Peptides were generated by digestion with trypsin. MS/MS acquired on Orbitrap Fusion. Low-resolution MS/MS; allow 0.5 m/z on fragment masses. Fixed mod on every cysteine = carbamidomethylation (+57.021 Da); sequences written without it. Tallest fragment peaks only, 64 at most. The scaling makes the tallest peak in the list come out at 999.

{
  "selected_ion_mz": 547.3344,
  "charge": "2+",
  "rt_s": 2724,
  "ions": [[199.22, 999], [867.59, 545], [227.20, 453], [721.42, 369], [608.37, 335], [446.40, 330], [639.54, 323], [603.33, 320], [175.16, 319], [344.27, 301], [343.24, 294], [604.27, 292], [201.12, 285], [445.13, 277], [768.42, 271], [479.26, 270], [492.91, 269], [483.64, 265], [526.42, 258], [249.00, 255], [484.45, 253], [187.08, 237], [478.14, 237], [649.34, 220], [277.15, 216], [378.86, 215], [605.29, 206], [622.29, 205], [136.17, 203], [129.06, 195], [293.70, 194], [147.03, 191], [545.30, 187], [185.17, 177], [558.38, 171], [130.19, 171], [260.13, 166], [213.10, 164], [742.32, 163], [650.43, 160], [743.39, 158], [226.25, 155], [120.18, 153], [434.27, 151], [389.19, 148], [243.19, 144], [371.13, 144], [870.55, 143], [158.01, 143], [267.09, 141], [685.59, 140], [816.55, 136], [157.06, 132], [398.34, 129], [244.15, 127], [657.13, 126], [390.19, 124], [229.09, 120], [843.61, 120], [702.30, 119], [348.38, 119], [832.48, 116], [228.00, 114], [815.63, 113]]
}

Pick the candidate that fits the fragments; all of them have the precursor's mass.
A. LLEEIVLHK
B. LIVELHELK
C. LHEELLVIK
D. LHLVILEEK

Pick B, LIVELHELK. Matching b and y ions: 5 for A, 9 for B, 5 for C and 3 for D.

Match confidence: almost certain
Fragment assignments: 147.03 is y1+; 260.13 is y2+; 389.19 is y3+; 526.42 is y4+; 639.54 is y5+; 768.42 is y6+; 867.59 is y7+; 227.20 is b2+; 816.55 is b7-H2O+; 199.22 is a2+